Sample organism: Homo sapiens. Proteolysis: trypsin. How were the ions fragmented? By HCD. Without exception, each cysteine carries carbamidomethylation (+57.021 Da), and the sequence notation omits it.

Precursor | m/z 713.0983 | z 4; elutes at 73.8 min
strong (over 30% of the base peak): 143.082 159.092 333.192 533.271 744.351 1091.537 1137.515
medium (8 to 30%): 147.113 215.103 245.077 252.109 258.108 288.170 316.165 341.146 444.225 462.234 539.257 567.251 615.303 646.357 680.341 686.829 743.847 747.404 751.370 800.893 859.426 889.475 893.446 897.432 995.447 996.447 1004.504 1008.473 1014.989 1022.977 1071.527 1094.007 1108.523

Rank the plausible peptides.
[Carbamyl]-VDTVNHLADELINSGHSDAATIAEWK (very high, 99%)

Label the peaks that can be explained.
mz,ion
143.082,b1
147.113,y1
159.092,W immonium
245.077,int. DE
252.109,int. NH
258.108,b2
316.165,y2-NH3
333.192,y2
341.146,b3-H2O
444.225,y3-H2O
462.234,y3
533.271,y4
646.357,y5
686.829,y13++
743.847,y14++
747.404,y6
889.475,y8
893.446,b8
1004.504,y9
1008.473,b9
1091.537,y10
1094.007,b21-NH3++
1137.515,b10

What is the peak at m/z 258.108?
m/z 258.108 corresponds to b2, i.e. the first 2 residues (VD), charge 1+.

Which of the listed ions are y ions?
y1, y2, y3, y4, y5, y6, y8, y9, y10, y13 and y14.

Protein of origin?
Spectrin beta chain, non-erythrocytic 1 (SPTBN1, Q01082), residues 1755 to 1780.